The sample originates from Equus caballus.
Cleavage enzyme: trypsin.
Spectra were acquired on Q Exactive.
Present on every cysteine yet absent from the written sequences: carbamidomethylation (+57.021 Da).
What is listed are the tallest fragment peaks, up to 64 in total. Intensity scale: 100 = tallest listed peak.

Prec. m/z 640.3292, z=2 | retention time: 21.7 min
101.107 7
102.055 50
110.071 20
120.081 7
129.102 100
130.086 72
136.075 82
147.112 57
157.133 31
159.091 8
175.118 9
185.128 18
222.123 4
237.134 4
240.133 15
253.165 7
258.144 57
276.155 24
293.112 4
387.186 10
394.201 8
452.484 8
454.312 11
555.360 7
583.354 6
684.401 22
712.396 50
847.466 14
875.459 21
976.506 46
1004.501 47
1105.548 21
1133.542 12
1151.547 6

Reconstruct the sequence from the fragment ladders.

The 2+ precursor at m/z 640.3292 corresponds to a neutral mass of 1278.644 Da.

Stepping through the b ions from the N-terminus, beginning from a proton (1.007):
b2 185.128: +184.121 = possibly A + L/I
b4 454.312: +269.184 = possibly L/I + R
b5 583.354: +129.042 = E
b6 712.396: +129.042 = E
b7 875.459: +163.063 = Y
b8 1004.501: +129.042 = E
b9 1133.542: +129.041 = E
Gap between the last b ion and the whole peptide (MH+, less water): 128.10 = K

Putting the steps together: (184.121 Da)(269.184 Da)EEYEEK. This is not a full sequence.

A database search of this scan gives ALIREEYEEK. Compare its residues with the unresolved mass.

- AL: calculated 184.121, observed 184.121
- IR: calculated 269.185, observed 269.184
Calculated mass 1278.646 Da; observed 1278.644 Da.

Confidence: 99%
Identified fragments:
147.112	y_1
276.155	y_2
185.128	b_2
454.312	b_4
583.354	b_5
712.396	b_6
875.459	b_7
1004.501	b_8
1133.542	b_9
129.102	y_1-H2O
130.086	y_1-NH3
258.144	y_2-H2O
387.186	y_3-H2O
157.133	a_2
555.360	a_5
684.401	a_6
847.466	a_7
976.506	a_8
1105.548	a_9
293.112	int EY
101.107	imm(K)
102.055	imm(E)
136.075	imm(Y)